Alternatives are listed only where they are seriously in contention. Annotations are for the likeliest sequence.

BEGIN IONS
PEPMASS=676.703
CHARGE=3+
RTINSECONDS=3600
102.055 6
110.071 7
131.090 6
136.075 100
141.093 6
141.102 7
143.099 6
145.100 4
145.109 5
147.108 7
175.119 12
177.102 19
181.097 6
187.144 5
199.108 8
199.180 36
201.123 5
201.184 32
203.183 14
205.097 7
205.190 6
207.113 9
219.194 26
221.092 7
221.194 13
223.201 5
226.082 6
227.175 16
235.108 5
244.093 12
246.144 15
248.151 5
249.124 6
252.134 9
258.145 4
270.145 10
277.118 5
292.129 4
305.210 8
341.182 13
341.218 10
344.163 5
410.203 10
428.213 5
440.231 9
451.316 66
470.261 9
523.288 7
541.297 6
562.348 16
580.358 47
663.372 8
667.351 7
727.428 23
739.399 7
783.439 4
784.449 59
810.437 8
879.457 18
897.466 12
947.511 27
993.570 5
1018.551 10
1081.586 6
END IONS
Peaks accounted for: 451.316 is y1; 580.358 is y2; 727.428 is y3; 784.449 is y4; 947.511 is y5; 1018.551 is y6; 227.175 is b2; 341.218 is b3; 470.261 is b4; 739.399 is b7; 810.437 is b8; 897.466 is b9; 1081.586 is b11; 562.348 is y2-H2O; 879.457 is b9-H2O; 199.180 is a2; 177.102 is int. GF-CO; 181.097 is int. PT-H2O; 199.108 is int. PT; 201.123 is int. SL; 205.097 is int. GF; 207.113 is int. AY-CO; 221.092 is int. YG; 226.082 is int. NE-H2O; 235.108 is int. AY; 244.093 is int. NE; 249.124 is int. FE-CO; 252.134 is int. PTA-H2O; 270.145 is int. PTA; 277.118 is int. FE; 292.129 is int. AYG; 341.182 is int. PTAA; 428.213 is int. PTAAS; 541.297 is int. PTAASL; 102.055 is E immonium; 136.075 is Y immonium; 305.210 is tag ion
Top candidate: IINEPTAASLAYGFEK[+304.2054] [0.99]
Modified residues: an iTRAQ 8-plex tag on K16
Elemental formula: C86[13C]7H146N21[15N]O28
Backbone bonds with an ion: 12 of 15
Precursor neutral mass: 2027.087 Da
Residues whose order the peaks leave open: P5-A7

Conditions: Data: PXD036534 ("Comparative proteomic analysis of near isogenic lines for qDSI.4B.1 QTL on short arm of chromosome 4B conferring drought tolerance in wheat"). The sample material stems from Triticum aestivum. Enzymatic digestion was performed using trypsin. Instrument of acquisition: Q Exactive HF.